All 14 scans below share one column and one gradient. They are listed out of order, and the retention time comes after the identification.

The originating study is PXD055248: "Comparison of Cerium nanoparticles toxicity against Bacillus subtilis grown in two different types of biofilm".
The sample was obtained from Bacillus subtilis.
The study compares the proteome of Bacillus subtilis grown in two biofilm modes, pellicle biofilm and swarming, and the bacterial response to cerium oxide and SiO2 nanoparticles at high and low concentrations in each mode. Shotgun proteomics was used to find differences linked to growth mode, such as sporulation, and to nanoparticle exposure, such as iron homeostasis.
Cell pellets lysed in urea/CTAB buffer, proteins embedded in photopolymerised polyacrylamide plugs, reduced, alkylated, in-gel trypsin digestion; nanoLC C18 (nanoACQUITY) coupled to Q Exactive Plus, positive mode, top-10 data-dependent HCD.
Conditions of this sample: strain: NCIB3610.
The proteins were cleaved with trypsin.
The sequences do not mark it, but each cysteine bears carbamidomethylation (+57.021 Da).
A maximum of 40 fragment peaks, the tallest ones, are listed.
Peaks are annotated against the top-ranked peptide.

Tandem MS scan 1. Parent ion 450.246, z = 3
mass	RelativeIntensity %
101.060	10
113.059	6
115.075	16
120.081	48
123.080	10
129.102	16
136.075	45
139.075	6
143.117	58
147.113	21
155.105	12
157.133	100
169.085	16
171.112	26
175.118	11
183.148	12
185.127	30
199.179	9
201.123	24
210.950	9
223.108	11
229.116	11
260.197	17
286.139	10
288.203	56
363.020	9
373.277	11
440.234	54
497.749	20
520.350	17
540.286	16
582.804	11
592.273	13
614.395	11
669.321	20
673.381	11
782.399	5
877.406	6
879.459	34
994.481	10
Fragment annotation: 175.118 y1, 288.203 y2, 540.286 y4, 669.321 y5, 782.399 y6, 879.459 y7, 440.234 y7(2+), 994.481 y8, 497.749 y8(2+), 582.804 y10(2+), 185.127 b2, 157.133 a2, 143.117 internal LG-28, 171.112 internal LG, 201.123 internal ID-28, 229.116 internal ID, 286.139 internal GID, 592.273 internal PLEHD
Ranking: {"ALGIDPLEHDIR": "very high"}
Eluted at 36.7 min

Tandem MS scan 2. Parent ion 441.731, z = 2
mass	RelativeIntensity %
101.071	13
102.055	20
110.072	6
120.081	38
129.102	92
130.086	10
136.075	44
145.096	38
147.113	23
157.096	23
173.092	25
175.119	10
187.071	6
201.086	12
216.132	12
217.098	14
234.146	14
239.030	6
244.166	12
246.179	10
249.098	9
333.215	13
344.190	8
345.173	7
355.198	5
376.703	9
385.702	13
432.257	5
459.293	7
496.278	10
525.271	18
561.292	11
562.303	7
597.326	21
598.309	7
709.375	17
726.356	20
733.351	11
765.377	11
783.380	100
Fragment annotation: 147.113 y1, 246.179 y2, 333.215 y3, 496.278 y4, 597.326 y5, 726.356 y6, 783.380 y7, 157.096 b2, 130.086 y1-17, 765.377 y7-18, 129.102 a2, 187.071 internal GE, 102.055 imm. E, 136.075 imm. Y
Ranking: {"VGETYSVK": "very high"}
Eluted at 11.9 min

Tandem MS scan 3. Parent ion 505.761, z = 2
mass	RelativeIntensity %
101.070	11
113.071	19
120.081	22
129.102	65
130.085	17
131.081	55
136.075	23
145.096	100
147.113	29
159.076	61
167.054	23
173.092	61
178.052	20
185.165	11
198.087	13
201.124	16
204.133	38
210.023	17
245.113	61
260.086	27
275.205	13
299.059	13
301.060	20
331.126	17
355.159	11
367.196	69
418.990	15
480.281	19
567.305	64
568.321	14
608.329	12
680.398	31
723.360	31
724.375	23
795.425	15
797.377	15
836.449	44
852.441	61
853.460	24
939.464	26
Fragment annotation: 147.113 y1, 204.133 y2, 367.196 y3, 480.281 y4, 567.305 y5, 680.398 y6, 795.425 y7, 852.441 y8, 939.464 y9, 159.076 b2, 331.126 b4, 129.102 y1-18, 130.085 y1-17, 198.087 b3-18, 131.081 a2, 201.124 internal IS, 260.086 internal SGD, 136.075 imm. Y
Ranking: {"ASGDISIYGK": "very high"}
Eluted at 19.7 min

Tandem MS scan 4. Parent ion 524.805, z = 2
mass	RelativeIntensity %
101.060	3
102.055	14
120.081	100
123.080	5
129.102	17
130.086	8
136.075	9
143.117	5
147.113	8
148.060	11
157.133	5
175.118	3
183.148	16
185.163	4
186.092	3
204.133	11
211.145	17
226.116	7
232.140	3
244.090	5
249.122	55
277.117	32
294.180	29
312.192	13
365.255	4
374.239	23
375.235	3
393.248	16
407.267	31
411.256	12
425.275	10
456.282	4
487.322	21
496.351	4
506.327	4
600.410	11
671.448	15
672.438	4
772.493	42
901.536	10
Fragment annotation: 147.113 y1, 204.133 y2, 374.239 y4, 487.322 y5, 600.410 y6, 671.448 y7, 772.493 y8, 901.536 y9, 277.117 b2, 129.102 y1-18, 130.086 y1-17, 249.122 a2, 102.055 imm. E, 120.081 imm. F
Ranking: {"FETAILGLGK": "very high"}
Eluted at 42.7 min

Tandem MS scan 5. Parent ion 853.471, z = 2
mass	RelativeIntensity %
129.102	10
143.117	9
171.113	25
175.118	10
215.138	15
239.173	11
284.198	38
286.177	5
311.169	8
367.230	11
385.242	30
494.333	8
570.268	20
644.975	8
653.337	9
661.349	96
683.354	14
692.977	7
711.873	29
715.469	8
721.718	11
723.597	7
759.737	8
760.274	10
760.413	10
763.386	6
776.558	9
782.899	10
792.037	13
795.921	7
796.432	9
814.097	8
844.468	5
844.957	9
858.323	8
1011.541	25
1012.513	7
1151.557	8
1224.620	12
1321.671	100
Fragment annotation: 175.118 y1, 570.268 y5, 683.354 y6, 796.432 y7, 1011.541 y9, 1224.620 y12, 1321.671 y13, 661.349 y13(2+), 711.873 y14(2+), 171.113 b2, 284.198 b3, 385.242 b4, 367.230 b4-18, 143.117 a2, 844.468 prec-18(2+), 844.957 prec-17(2+), 215.138 internal LT, 286.177 internal ALT, 311.169 internal PGGV
Ranking: {"VALTPGGVSQLISNGHR": "very high"}
Eluted at 40.4 min

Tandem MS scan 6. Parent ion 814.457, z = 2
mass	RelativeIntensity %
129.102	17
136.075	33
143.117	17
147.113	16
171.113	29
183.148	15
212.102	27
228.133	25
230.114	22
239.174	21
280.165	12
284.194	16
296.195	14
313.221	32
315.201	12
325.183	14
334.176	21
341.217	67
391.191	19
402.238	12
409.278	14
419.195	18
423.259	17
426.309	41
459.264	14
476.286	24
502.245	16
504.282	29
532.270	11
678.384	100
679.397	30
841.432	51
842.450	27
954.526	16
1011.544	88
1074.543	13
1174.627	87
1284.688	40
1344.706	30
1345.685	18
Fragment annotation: 147.113 y1, 423.259 y3, 678.384 y6, 841.432 y7, 954.526 y8, 1011.544 y9, 1174.627 y10, 1344.706 y12, 171.113 b2, 284.194 b3, 341.217 b4, 129.102 y1-18, 476.286 y4-18, 143.117 a2, 313.221 a4, 228.133 internal GIG, 334.176 internal GLY, 136.075 imm. Y
Ranking: {"LGIGLYGLYPSAYIK": "very high"}
Eluted at 61.4 min

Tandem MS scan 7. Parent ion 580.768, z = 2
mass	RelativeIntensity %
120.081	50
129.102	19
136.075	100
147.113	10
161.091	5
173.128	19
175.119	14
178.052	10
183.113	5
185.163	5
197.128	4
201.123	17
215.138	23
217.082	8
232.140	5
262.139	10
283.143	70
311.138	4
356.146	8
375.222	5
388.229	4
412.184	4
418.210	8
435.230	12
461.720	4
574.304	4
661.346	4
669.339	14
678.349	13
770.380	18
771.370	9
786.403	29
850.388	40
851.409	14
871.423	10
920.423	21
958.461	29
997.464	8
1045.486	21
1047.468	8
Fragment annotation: 147.113 y1, 262.139 y2, 375.222 y3, 678.349 y6, 850.388 y8, 997.464 y9, 311.138 b2, 129.102 y1-18, 283.143 a2, 120.081 imm. F, 136.075 imm. Y
Ranking: {"YFGDGM[+15.9949]VIDK": "very high"}
Apparently also in the isolation window: ISSTTSFPYR (2+, m/z 579.79): 175.119 y1, 201.123 b2, 669.339 y5, 770.380 y6, 871.423 y7, 958.461 y8, 1045.486 y9
Eluted at 24.2 min

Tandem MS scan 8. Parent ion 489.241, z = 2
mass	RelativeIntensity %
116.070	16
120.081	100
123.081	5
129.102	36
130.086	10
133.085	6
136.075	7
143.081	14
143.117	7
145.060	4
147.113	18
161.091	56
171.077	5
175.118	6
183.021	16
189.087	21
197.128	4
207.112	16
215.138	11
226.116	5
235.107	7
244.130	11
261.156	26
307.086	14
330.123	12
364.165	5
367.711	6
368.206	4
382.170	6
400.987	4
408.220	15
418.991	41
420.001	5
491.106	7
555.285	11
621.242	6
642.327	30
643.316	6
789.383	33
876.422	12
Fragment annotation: 147.113 y1, 261.156 y2, 408.220 y3, 555.285 y4, 642.327 y5, 789.383 y6, 876.422 y7, 189.087 b2, 129.102 y1-18, 130.086 y1-17, 244.130 y2-17, 171.077 b2-18, 161.091 a2, 207.112 internal SF-28, 235.107 internal SF, 120.081 imm. F
Ranking: {"TSFSFFNK": "very high"}
Eluted at 38.5 min

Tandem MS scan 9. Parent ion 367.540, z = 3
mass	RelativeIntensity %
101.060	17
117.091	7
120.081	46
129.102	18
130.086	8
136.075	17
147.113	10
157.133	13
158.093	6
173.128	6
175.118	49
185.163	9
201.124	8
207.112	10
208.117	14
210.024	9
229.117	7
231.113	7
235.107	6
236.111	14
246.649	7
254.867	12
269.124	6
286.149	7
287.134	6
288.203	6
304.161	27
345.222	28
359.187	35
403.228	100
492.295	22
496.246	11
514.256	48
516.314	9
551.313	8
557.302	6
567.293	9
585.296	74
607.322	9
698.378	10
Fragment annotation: 175.118 y1, 304.161 y2, 403.228 y3, 516.314 y4, 286.149 b2, 514.256 b4, 585.296 b5, 698.378 b6, 158.093 y1-17, 287.134 y2-17, 269.124 b2-17, 496.246 b4-18, 557.302 a5, 201.124 internal ID-28, 229.117 internal ID
Ranking: {"ERIDAIVER": "very high"}
Eluted at 19.3 min

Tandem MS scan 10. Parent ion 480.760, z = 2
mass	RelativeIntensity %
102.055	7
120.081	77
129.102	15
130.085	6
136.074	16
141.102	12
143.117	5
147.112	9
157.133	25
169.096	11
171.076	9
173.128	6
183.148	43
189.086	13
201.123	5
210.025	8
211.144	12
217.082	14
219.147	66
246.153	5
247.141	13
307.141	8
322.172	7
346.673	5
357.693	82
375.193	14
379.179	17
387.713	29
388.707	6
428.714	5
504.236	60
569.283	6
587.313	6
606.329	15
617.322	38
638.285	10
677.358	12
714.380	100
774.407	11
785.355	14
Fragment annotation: 246.153 y2, 375.193 y3, 504.236 y4, 617.322 y5, 714.380 y6, 357.693 y6(2+), 247.141 b2, 219.147 a2, 183.148 internal PI-28, 211.144 internal PI, 102.055 imm. E, 120.081 imm. F
Ranking: {"FVPIEERA": "very high"}
Eluted at 23.4 min

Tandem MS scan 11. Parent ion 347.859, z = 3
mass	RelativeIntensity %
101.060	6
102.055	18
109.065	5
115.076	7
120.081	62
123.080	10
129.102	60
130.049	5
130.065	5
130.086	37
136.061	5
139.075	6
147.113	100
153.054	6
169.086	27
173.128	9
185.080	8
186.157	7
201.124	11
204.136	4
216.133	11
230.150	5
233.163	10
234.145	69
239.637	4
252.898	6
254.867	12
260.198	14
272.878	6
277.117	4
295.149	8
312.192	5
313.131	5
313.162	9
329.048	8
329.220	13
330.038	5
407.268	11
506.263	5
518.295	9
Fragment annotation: 147.113 y1, 260.198 y2, 407.268 y3, 204.136 y3(2+), 230.150 b2, 506.263 b4, 129.102 y1-18, 130.086 y1-17, 518.295 y4-18, 277.117 internal EF, 102.055 imm. E, 120.081 imm. F
Ranking: {"TKEFEFLK": "very high"}
Eluted at 28.9 min

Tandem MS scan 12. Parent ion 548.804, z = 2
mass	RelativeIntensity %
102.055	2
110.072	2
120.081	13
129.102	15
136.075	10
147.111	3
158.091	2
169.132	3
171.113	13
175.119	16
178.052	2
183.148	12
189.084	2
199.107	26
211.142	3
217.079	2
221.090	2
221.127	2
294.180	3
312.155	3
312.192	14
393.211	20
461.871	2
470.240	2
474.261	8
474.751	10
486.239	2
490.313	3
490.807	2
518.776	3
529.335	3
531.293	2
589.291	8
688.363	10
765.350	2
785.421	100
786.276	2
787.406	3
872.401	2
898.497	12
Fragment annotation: 175.119 y1, 474.261 y4, 589.291 y5, 688.363 y6, 785.421 y7, 393.211 y7(2+), 898.497 y8, 199.107 b2, 312.192 b3, 158.091 y1-17, 294.180 b3-18, 171.113 a2, 183.148 internal PI-28, 211.142 internal PI, 312.155 internal PVD, 102.055 imm. E
Ranking: {"TPIPVDEAVR": "very high"}
Eluted at 25.2 min

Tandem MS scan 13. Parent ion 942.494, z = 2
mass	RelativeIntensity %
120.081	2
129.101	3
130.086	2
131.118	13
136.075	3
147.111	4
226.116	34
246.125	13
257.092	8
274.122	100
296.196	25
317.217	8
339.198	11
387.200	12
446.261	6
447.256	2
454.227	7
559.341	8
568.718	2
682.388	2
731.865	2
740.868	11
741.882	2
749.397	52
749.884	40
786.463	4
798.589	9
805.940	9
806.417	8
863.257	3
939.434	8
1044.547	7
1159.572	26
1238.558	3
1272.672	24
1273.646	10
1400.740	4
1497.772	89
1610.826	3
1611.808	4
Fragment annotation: 147.111 y1, 317.217 y3, 446.261 y4, 559.341 y5, 786.463 y7, 1044.547 y9, 1159.572 y10, 1272.672 y11, 1400.740 y12, 1497.772 y13, 749.397 y13(2+), 805.940 y14(2+), 274.122 b2, 387.200 b3, 129.101 y1-18, 130.086 y1-17, 740.868 y13-17(2+), 246.125 a2, 226.116 internal PQ, 339.198 internal IPQ, 454.227 internal PQID
Ranking: {"LCIPQIDEEQVLEGLK": "very high"}
Eluted at 56.8 min

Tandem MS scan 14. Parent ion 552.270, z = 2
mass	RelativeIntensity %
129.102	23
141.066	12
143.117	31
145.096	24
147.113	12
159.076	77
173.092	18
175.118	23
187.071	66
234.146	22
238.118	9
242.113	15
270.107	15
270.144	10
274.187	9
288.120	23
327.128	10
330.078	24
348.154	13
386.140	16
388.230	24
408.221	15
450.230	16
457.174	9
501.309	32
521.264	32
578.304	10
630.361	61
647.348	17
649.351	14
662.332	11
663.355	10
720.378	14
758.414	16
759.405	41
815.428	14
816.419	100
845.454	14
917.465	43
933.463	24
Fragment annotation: 175.118 y1, 274.187 y2, 388.230 y3, 501.309 y4, 630.361 y5, 759.405 y6, 816.419 y7, 917.465 y8, 187.071 b2, 288.120 b3, 450.230 y8-18(2+), 270.107 b3-18, 327.128 b4-18, 159.076 a2, 145.096 internal AT-28, 173.092 internal AT
Ranking: {"DATGEELNVR": "very high"}
Eluted at 16.6 min